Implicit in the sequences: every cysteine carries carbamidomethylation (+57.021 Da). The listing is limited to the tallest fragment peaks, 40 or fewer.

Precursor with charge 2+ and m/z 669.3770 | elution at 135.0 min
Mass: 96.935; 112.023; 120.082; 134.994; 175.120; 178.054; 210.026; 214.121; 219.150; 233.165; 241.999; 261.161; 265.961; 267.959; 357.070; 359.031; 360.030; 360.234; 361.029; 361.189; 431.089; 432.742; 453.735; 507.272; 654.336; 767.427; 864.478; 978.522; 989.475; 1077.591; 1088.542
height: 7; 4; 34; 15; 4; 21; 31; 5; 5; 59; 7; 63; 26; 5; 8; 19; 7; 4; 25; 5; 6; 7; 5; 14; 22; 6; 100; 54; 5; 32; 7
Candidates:
#1 LFVNPLFFQGR | very high
Elemental formula: C66H96N16O14
Precursor error: +7.7 ppm
Explained intensity: 67%
Bonds covered: 7 of 10
Source protein: ATP-dependent DEAD/H RNA helicase (Tc00.1047053508153.1050, Q4E5Z1)
Protein positions: 1769-1779
Residues whose order the peaks leave open: L1-F2, F8-G10
Annotated peaks: [(175.120, "y1+"), (507.272, "y4+"), (654.336, "y5+"), (767.427, "y6+"), (864.478, "y7+"), (432.742, "y7++"), (978.522, "y8+"), (1077.591, "y9+"), (261.161, "b2+"), (360.234, "b3+"), (233.165, "a2+"), (214.121, "internal-VN"), (361.189, "internal-FVN"), (120.082, "imm F")]

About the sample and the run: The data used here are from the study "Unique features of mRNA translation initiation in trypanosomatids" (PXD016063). Species listed for the study: Leishmania tarentolae and Trypanosoma cruzi strain CL Brener. The proteins were cleaved with trypsin. Mass spectrometer used: Q Exactive.